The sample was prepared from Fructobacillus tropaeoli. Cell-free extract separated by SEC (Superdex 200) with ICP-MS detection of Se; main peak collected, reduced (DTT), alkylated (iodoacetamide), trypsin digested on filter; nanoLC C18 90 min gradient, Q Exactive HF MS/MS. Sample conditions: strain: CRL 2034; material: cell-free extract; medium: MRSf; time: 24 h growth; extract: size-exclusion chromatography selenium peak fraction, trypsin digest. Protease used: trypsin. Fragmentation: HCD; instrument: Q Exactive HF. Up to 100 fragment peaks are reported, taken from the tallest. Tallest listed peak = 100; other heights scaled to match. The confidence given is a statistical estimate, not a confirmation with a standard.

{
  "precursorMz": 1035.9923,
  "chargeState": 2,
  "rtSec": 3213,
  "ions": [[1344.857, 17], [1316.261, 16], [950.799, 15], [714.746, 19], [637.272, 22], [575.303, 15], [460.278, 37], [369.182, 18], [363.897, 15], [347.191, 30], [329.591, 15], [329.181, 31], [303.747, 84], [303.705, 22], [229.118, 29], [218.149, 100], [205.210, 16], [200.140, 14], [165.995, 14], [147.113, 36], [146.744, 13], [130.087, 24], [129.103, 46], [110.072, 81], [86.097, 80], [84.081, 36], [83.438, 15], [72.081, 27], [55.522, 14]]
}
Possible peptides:
1. [-17.0265]-QGISMHM[+15.9949]QTLVEAADLEAK | 85%
Modified residues: cyclisation to pyroglutamate on the N-terminus and oxidation on M7 | Calculated mass: 2069.9762 Da | Mass error: -3.0 ppm | Explained intensity: 70% | Bond coverage: 7 of 18 | Observed mass: 2069.970 Da | Residues the ladder does not order: Q1-S4, M5-H6, M7-A14
Fragment assignments: y1 = 147.11; y2 = 218.15; y3 = 347.19; y4 = 460.28; y5 = 575.30; b4 = 369.18; b6 = 637.27; y1-H2O = 129.10; y1-NH3 = 130.09; y2-H2O = 200.14; y3-H2O = 329.18; internal VE = 229.12; Imm-V = 72.08; Imm-K-NH3 = 84.08; Imm-L/I = 86.10; Imm-H = 110.07